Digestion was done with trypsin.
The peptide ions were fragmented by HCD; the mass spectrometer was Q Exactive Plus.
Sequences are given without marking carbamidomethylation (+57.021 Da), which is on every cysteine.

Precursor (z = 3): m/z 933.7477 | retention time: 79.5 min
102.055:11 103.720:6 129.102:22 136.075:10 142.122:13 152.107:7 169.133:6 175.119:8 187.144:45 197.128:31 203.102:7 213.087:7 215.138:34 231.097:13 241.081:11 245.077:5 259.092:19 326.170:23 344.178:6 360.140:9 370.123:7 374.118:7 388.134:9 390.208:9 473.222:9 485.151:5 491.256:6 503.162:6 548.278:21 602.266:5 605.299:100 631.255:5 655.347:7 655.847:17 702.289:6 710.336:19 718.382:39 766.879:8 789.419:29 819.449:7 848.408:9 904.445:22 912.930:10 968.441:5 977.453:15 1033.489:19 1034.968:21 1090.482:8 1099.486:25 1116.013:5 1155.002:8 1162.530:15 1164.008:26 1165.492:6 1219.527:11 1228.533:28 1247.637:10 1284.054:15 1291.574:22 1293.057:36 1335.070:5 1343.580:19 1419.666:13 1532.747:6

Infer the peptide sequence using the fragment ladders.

The precursor, m/z 933.7477 with charge state 3+, has neutral mass 2798.221 Da.

Start at 19.018 (water plus a proton) and follow the y series from the C-terminus:
y1 175.119: +156.101 = R
y? 390.208: +215.089 = possibly N + T, or Q + S (order not shown)
y? 491.256: +101.048 = T
y? 548.278: +57.022 = G
y? 605.299: +57.021 = G
y? 718.382: +113.083 = L/I
y? 789.419: +71.037 = A
y? 904.445: +115.026 = D
y? 1033.489: +129.044 = E
y? 1162.530: +129.041 = E
y? 1291.574: +129.044 = E
y? 1419.666: +128.092 = K
y? 1532.747: +113.081 = L/I
Delta (MH+ - last y): 1266.48 = unidentified residues

b ladder, starting at 1.007 for a proton, read from the N-terminus:
b2 215.138: +214.131 = possibly L/I + T (order not shown)
b3 344.178: +129.040 = E
b4 473.222: +129.044 = E
b5 602.266: +129.044 = E

Between the cleavages of b 602.266 and y 1532.747, by the precursor mass: 665.22 = unidentified residues

Result: [gap 214.131]EEE[gap 665.22]LKEEEDALGGT[gap 215.089]R, incomplete where a mass is shown. Mass does not tell L from I, so L stands for either.

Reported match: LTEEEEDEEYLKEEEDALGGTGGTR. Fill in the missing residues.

214.131: LT, 214.132 by calculation
665.22: EDEEY, 665.218 by calculation
215.089: GGT, 215.091 by calculation
Calculated mass 2798.225 Da; observed 2798.221 Da.

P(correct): 99%
Peak assignments:
102.055 Imm-E
136.075 Imm-Y
175.119 y1
187.144 a2
197.128 b2-H2O
203.102 int. TE-CO
213.087 int. TE-H2O
215.138 b2
231.097 int. TE
241.081 int. EE-H2O
245.077 int. ED
259.092 int. EE
326.170 b3-H2O
344.178 b3
360.140 int. TEE
370.123 int. EEE-H2O
374.118 int. EED
388.134 int. EEE
390.208 y4
473.222 b4
491.256 y5
503.162 int. EEED
548.278 y6
602.266 b5
605.299 y7
710.336 y14 2+
718.382 y8
766.879 y15 2+
789.419 y9
848.408 y16 2+
904.445 y10
912.930 y17 2+
968.441 y18-H2O 2+
977.453 y18 2+
1033.489 y11
1034.968 y19 2+
1090.482 y20-H2O 2+
1099.486 y20 2+
1155.002 b20 2+
1162.530 y12
1164.008 y21 2+
1219.527 y22-H2O 2+
1228.533 y22 2+
1284.054 y23-H2O 2+
1291.574 y13
1293.057 y23 2+
1335.070 y24-NH3 2+
1343.580 y24 2+
1419.666 y14
1532.747 y15